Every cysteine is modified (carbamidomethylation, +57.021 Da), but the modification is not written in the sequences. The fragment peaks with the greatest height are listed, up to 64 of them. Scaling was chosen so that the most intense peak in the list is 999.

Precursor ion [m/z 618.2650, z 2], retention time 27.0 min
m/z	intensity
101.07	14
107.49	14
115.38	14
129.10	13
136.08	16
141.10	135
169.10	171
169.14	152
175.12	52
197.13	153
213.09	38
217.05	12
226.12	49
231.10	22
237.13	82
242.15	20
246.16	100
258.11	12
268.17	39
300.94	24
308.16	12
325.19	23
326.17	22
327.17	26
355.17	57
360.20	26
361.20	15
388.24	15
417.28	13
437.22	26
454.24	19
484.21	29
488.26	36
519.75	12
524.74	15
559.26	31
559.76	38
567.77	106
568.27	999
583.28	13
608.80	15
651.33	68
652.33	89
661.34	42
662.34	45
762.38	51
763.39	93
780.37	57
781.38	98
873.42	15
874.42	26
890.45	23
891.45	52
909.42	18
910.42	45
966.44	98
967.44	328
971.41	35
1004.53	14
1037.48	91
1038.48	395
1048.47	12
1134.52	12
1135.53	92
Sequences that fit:
- TYNDEDYTSK: low
Matched peaks: a2 = 237.13; y8 = 971.41; Y immonium = 136.08; y1-H2O = 129.10

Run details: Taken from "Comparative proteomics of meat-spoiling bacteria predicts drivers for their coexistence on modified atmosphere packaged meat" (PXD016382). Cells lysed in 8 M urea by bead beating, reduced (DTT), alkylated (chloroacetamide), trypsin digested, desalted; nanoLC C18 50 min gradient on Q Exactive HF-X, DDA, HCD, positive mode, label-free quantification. Experimental condition: material: bacterial cells; medium: meat simulation medium; time: exponential growth phase. Proteins were subjected to digestion with trypsin. Peptides were fragmented with HCD and the spectra were recorded on Q Exactive HF-X.